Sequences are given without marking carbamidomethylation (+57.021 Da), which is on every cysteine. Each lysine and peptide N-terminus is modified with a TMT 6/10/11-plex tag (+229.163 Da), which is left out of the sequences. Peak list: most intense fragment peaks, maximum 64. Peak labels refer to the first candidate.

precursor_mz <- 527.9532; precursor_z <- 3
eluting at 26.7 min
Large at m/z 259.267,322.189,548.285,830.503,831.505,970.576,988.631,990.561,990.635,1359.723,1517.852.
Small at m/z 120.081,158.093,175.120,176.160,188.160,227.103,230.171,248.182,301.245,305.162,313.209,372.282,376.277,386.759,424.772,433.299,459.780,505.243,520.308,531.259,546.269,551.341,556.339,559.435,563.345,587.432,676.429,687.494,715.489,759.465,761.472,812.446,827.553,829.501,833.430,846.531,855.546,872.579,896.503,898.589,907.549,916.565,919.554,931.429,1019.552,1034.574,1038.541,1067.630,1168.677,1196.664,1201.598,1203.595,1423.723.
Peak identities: 175.120 (y1); 322.189 (y2); 548.285 (y4); 587.432 (b1); 715.489 (b3); 386.759 (b4++); 919.554 (b5); 1034.574 (b6); 158.093 (y1-NH3); 305.162 (y2-NH3); 531.259 (y4-NH3); 931.429 (y9-CH4SO); 855.546 (b5-CH4SO); 970.576 (b6-CH4SO); 1067.630 (b7-CH4SO); 559.435 (a1); 687.494 (a3); 120.081 (imm(F)); 230.171 (cleaved tag)
Peptide: KGAGM[Oxidation]DPEFR
Probability: 99%
Elemental formula: C63[13C]8H114N16[15N]2O20S
Mass error: -0.6 ppm
Intensity explained: 28%
Bonds covered: 7 of 9
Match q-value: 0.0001
Protein match: Arginine decarboxylase (speA, P21885)
Protein positions: 30-39
Organism: Bacillus subtilis

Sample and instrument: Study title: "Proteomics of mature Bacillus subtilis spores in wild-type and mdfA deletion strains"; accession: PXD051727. The sample was taken from Bacillus subtilis PY79. Sample conditions: strain: PY79; material: mature spores; extract: high pH reversed-phase peptide fraction; fraction: 4. Enzymatic digestion was performed using trypsin. Instrument = Orbitrap Fusion.